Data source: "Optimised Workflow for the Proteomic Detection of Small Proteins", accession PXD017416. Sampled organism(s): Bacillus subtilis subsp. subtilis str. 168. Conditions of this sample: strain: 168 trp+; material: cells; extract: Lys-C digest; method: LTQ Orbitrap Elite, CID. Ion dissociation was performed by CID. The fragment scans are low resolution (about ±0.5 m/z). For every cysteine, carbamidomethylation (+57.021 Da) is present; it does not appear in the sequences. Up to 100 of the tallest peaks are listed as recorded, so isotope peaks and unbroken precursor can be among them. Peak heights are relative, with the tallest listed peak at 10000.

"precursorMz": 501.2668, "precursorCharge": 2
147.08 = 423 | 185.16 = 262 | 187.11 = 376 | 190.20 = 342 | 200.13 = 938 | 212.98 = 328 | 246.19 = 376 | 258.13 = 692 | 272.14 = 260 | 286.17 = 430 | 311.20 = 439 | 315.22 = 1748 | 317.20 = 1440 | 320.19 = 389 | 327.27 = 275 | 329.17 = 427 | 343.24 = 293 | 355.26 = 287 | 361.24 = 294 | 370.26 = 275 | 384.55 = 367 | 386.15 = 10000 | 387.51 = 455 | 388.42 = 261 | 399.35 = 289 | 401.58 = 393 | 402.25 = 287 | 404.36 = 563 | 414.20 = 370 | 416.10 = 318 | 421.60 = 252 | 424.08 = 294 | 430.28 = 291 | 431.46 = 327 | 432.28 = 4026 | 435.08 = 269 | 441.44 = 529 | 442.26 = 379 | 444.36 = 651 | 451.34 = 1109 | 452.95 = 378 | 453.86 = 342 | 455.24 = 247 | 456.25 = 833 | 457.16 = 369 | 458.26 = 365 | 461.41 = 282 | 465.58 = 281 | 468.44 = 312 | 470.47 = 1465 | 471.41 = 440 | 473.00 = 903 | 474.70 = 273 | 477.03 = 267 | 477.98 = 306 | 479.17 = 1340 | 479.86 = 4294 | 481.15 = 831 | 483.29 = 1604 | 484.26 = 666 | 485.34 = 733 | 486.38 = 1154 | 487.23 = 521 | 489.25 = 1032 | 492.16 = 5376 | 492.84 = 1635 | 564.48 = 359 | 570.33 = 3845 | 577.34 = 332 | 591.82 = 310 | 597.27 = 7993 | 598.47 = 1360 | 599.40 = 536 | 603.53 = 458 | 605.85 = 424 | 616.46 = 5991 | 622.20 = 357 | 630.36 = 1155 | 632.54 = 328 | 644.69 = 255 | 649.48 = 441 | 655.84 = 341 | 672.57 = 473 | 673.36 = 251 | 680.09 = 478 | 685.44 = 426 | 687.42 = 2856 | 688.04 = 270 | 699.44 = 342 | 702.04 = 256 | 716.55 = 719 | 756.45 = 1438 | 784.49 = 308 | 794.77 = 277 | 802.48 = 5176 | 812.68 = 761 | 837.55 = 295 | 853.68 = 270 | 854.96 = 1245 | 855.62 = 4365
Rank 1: [Carbamyl]-GVDALADAVK
Posterior probability: 0.90
Mods: carbamylation on the N-terminus | Chemical formula: C42H72N12O16 | Bonds covered: 8 of 9 | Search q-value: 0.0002 | Protein match: Chaperonin GroEL (groEL, P28598) | Neutral mass: 1000.519 Da
What each peak is: [(147.08, "y1"), (200.13, "b2"), (246.19, "y2"), (315.22, "b3"), (317.20, "y3"), (386.15, "b4"), (432.28, "y4"), (451.34, "y9²⁺"), (481.15, "b5-H2O"), (485.34, "y5-H2O"), (486.38, "y5-NH3"), (492.16, "parent-H2O²⁺"), (570.33, "b6"), (616.46, "y6"), (685.44, "b7"), (687.42, "y7"), (756.45, "b8"), (784.49, "y8-H2O"), (802.48, "y8"), (855.62, "b9")]